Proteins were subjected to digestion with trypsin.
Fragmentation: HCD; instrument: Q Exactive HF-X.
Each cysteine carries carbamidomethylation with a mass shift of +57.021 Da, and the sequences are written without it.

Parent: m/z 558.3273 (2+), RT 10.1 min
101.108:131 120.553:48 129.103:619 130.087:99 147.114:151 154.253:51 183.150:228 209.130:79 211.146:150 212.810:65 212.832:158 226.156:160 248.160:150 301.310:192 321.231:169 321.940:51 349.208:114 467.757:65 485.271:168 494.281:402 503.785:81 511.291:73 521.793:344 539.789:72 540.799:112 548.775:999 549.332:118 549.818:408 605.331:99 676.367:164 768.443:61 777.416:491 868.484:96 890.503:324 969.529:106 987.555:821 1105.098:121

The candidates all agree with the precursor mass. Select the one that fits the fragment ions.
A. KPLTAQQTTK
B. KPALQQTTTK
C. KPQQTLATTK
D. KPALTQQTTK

Answer: A
How many b and y ions does each candidate match? 13 for A, 10 for B, 10 for C and 11 for D.

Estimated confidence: 99%
Peaks accounted for:
a1	101.11
y1-H2O	129.10
y1-NH3	130.09
y1	147.11
int(PL-CO)	183.15
b2-NH3	209.13
int(PL)	211.15
b2	226.16
y2	248.16
b3-H2O	321.23
y3	349.21
b9^2	485.27
y9^2	494.28
int(PLTAQ)	511.29
precursor-H2O^2	549.33
precursor-NH3^2	549.82
y5	605.33
y6	676.37
y7	777.42
b8	868.48
y8	890.50
b9	969.53
y9	987.56